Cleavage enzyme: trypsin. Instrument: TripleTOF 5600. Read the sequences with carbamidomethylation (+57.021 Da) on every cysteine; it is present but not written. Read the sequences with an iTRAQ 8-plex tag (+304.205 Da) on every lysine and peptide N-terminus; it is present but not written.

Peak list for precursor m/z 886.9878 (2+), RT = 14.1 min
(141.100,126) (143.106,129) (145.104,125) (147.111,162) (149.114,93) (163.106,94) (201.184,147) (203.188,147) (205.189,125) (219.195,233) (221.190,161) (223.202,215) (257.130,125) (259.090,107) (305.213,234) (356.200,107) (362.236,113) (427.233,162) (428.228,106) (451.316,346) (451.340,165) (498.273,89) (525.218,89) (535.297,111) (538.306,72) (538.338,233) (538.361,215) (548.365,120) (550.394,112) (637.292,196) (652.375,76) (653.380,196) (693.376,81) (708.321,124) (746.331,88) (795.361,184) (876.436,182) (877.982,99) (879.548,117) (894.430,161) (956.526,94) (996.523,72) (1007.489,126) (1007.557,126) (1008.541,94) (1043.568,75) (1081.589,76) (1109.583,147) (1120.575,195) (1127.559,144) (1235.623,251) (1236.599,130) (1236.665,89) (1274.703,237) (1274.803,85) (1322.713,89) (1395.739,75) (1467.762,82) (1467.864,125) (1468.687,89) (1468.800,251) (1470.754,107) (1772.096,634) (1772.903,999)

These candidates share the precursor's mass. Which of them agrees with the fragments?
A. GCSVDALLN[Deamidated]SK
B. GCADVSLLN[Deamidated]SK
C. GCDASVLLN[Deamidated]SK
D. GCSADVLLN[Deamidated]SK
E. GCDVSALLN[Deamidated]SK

(C)

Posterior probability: 0.99
Fragment assignments:
451.316: y1
1235.623: b9
305.213: cleaved tag
538.361: y2
637.292: b3
653.380: y3
795.361: b5
894.430: b6
708.321: b4
879.548: y5
362.236: b1
877.982: prec-H2O++